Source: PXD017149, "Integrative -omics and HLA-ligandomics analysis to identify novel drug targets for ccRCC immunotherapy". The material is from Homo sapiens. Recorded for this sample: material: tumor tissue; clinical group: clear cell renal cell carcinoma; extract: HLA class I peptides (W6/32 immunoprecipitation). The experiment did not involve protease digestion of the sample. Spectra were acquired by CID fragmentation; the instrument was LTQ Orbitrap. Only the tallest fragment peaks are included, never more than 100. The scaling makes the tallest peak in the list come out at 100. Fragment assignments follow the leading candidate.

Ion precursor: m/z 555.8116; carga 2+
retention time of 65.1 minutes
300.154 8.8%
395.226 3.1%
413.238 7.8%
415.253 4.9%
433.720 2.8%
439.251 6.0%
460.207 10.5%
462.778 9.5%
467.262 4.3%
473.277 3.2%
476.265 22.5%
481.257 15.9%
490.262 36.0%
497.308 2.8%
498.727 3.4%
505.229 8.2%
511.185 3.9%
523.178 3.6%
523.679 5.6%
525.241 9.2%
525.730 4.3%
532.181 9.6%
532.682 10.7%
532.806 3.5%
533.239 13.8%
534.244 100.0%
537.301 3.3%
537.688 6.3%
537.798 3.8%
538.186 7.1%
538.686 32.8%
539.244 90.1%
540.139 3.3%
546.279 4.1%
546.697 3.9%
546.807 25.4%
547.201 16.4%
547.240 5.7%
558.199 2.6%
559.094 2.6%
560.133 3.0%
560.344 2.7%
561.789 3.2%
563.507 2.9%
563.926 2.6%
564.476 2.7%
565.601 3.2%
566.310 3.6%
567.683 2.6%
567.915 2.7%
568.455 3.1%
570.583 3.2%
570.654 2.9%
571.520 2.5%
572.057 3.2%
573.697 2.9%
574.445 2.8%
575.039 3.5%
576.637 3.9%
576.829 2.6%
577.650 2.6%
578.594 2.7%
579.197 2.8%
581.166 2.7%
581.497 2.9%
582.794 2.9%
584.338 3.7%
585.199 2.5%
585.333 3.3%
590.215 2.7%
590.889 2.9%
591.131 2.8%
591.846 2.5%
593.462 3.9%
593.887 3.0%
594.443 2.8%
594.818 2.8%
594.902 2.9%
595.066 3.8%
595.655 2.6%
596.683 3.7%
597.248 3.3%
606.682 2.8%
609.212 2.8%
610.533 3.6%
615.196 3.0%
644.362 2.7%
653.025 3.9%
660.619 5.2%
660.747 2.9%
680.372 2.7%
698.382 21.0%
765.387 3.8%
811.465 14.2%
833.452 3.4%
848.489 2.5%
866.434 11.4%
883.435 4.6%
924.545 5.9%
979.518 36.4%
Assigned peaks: y5 at 584.338 | y6 at 698.382 | y7 at 811.465 | y8 at 924.545 | y8^2 at 462.778 | b3 at 300.154 | b4 at 413.238 | b7 at 765.387 | b8 at 866.434 | b8^2 at 433.720 | b9 at 979.518 | b9^2 at 490.262 | y6-H2O at 680.372 | b4-H2O at 395.226 | b9-H2O^2 at 481.257 | precursor-H2O^2 at 546.807
Peptide: GEIINTHTLL (high, 99%)
Error: +0.5 ppm
Intensity explained: 27%
Backbone bonds with an ion: 7 of 9
Source protein: Ras GTPase-activating-like protein IQGAP1 (IQGAP1, P46940)
Location: 1300-1309
Species: Homo sapiens
Observed mass: 1109.609 Da